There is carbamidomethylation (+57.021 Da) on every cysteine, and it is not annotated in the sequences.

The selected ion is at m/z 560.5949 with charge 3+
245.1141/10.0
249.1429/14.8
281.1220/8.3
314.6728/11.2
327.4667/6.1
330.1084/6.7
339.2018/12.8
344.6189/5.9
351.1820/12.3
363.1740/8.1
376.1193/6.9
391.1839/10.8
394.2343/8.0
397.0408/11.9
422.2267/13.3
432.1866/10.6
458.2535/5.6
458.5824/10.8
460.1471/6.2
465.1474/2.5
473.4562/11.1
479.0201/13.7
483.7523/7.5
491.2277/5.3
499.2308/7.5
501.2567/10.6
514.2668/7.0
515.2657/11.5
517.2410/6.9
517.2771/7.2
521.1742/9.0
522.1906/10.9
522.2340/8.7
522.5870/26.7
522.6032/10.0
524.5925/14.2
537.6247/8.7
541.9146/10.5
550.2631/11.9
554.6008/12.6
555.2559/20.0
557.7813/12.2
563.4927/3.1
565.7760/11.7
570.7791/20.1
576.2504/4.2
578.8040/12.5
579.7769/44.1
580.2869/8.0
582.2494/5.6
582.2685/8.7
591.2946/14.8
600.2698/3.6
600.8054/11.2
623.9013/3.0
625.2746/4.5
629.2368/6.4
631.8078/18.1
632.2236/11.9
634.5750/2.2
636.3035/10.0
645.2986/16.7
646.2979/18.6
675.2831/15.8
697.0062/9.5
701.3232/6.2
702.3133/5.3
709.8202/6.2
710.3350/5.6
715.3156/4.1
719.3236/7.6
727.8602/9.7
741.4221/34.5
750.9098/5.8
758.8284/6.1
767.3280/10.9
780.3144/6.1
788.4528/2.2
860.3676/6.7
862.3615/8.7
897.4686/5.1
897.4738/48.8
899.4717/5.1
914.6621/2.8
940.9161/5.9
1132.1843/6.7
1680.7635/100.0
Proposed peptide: RHQHPLQCTMEKD
Conf.: fairly confident
Alternative assignments: -
Mods: only the fixed ones
Calculated monoisotopic mass: 1678.7668 Da
Error: -2.3 ppm
Explained intensity: 22%
Backbone bonds with an ion: 5 of 12
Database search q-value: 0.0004
From protein: ATP-dependent Clp protease adapter protein ClpS (clpS, B8GZM8)
Species: Caulobacter vibrioides
Order taken from the database: R1-Q3, H4-Q7, C8-T9, K12-D13
Assignments: 245.1141 y2-NH3, 339.2018 internal-PLQ, 363.1740 internal-QHP, 391.1839 y3, 394.2343 a3, 422.2267 b3, 499.2308 internal-PLQC, 570.7791 b9-H2O(2+), 579.7769 b9(2+), 636.3035 b10-H2O(2+), 645.2986 b10(2+), 709.8202 b11(2+), 897.4738 b7

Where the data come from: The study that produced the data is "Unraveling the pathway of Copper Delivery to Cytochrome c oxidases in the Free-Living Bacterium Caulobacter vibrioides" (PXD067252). The sample material stems from Caulobacter vibrioides NA1000. Recorded for this sample: strain: NA1000; material: whole cells. Proteins were proteolysed with trypsin. Instrument = timsTOF Pro.